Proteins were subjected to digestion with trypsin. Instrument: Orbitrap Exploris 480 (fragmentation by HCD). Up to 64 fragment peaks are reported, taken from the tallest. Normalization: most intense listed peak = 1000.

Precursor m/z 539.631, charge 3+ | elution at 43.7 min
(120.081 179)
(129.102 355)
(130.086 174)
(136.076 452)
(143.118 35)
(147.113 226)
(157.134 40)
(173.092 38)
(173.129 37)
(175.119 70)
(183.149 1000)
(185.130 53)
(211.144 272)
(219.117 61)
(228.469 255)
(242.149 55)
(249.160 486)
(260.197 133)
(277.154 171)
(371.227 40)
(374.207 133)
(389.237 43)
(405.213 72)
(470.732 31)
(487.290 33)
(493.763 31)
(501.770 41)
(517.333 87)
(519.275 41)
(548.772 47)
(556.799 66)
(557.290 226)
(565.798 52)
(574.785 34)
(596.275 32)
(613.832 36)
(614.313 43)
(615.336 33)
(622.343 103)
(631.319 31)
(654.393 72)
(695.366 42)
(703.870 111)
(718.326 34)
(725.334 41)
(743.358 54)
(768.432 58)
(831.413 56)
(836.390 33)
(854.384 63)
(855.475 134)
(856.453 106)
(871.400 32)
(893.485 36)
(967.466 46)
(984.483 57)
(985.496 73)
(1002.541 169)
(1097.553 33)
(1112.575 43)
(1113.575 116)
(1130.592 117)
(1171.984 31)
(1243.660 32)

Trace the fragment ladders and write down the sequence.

A precursor at m/z 539.631 with charge 3+ means a neutral mass of 1615.871 Da.

y-ion ladder, read starting at the C-terminus, from H2O plus a proton (19.018):
y1 147.113: +128.095 = K
y2 260.197: +113.084 = L/I
y3 389.237: +129.040 = E
y4 517.333: +128.096 = K
y5 654.393: +137.060 = H
y6 768.432: +114.039 = N
y7 855.475: +87.043 = S
y8 1002.541: +147.066 = F
y9 1130.592: +128.051 = Q
y10 1243.660: +113.068 = L/I
Remainder from the last y ion to MH+: 373.22 = unidentified residues

b ions read from the N-terminal end; the starting point is a proton (1.007):
b2 211.144: +210.137 = tentatively L/I + P, order unknown
b3 374.207: +163.063 = Y
b4 487.290: +113.083 = L/I

So far the sequence reads [210.137]YLQFSNHKELK, with masses in place of the unread parts. L = Leu or Ile.

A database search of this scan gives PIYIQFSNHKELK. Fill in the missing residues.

The gap of 210.137 is PI, calculated 210.137.
Peptide mass: 1615.872 Da (calculated).

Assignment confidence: 99%
Fragment matches: 120.081 [imm. F], 129.102 [y1-H2O], 130.086 [y1-NH3], 136.076 [imm. Y], 147.113 [y1], 183.149 [a2], 211.144 [b2], 242.149 [int IQ], 249.160 [int IY-CO], 260.197 [y2], 277.154 [int IY], 371.227 [y3-H2O], 374.207 [b3], 389.237 [y3], 405.213 [int YIQ], 487.290 [b4], 501.770 [y8++], 517.333 [y4], 556.799 [y9-H2O++], 557.290 [y9-NH3++], 565.798 [y9++], 613.832 [y10-NH3++], 622.343 [y10++], 654.393 [y5], 695.366 [y11-NH3++], 703.870 [y11++], 768.432 [y6], 855.475 [y7], 985.496 [y8-NH3], 1002.541 [y8], 1112.575 [y9-H2O], 1113.575 [y9-NH3], 1130.592 [y9], 1243.660 [y10]